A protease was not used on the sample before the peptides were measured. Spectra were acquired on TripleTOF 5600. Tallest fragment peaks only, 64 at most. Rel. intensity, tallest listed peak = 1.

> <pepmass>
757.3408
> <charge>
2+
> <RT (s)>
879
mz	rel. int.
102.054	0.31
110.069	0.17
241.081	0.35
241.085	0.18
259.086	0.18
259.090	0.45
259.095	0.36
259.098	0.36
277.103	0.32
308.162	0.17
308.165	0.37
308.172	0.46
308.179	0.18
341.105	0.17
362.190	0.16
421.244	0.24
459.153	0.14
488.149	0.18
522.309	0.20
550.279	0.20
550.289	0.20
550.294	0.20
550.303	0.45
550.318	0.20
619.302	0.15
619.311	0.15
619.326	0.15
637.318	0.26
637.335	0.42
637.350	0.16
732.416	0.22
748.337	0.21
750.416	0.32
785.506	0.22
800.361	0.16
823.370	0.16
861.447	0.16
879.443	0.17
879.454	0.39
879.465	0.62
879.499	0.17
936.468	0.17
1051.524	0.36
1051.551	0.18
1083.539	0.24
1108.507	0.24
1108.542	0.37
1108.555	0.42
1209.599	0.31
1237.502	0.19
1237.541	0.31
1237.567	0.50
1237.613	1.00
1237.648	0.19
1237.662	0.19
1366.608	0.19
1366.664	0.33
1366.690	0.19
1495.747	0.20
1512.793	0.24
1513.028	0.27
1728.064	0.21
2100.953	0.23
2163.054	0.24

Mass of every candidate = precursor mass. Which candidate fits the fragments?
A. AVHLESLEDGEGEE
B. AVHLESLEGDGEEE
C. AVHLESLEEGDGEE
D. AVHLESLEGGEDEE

Answer: B

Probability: 0.99
Interpreted peaks: imm. E = 102.054, imm. H = 110.069, y2-H2O = 259.090, y2 = 277.103, b3 = 308.172, b4 = 421.244, a5 = 522.309, b5 = 550.294, b12^2+ = 619.302, b6-H2O = 619.326, b6 = 637.335, b7-H2O = 732.416, parent-H2O^2+ = 748.337, b7 = 750.416, b8-H2O = 861.447, b8 = 879.454, b9 = 936.468, b10 = 1051.524, b11 = 1108.542, b12 = 1237.567, b13 = 1366.608